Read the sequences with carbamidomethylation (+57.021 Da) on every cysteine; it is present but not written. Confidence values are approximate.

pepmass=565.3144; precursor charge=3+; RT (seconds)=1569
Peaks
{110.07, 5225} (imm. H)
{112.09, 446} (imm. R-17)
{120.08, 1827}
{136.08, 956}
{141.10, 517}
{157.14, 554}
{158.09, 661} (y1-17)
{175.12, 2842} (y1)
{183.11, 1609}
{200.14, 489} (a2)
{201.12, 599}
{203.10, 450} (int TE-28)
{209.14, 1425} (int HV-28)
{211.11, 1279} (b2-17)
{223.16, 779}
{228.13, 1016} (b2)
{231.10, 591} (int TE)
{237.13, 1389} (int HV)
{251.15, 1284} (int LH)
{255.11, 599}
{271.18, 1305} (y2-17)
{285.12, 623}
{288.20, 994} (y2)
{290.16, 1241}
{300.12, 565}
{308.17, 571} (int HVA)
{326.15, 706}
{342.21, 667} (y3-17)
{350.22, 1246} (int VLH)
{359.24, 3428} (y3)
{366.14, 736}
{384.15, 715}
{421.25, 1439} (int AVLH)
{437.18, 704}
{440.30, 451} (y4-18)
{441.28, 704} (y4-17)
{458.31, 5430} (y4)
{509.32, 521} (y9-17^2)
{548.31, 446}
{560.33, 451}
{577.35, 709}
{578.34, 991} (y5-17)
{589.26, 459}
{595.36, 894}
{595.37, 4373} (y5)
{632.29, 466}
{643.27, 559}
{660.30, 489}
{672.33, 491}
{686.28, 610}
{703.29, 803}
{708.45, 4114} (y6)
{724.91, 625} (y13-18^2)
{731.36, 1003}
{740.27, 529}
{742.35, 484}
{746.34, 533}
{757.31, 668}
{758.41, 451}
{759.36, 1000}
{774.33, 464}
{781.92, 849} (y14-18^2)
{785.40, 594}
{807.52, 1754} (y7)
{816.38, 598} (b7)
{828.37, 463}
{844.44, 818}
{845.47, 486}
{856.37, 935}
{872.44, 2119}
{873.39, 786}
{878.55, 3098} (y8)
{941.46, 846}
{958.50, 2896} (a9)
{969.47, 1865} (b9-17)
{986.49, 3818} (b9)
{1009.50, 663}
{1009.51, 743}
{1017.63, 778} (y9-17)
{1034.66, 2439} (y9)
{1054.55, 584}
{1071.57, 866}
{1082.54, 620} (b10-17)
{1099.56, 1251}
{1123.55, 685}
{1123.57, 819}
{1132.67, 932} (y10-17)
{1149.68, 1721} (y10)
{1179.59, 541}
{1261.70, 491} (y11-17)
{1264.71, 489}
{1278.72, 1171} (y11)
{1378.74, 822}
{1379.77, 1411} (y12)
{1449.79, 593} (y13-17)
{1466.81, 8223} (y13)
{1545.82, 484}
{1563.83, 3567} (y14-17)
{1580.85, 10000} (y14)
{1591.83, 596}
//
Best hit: INSTEDRAVLHVALR
Estimated confidence: 0.99
Modified residues: none
Elemental formula: C72H124N24O23
Precursor error: -3.4 ppm
Intensity explained: 70%
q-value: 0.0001
Protein match: Glucose-6-phosphate isomerase (GPI, Q9N1E2)
Order not fixed by the main ion series: none

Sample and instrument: Species: Oryctolagus cuniculus. Conditions of this sample: strain: paternal line R; material: seminal plasma; extract: 1D SDS-PAGE gel slices, in-gel trypsin digest. The proteins had been digested by trypsin. Mass spectrometer used: TripleTOF 5600.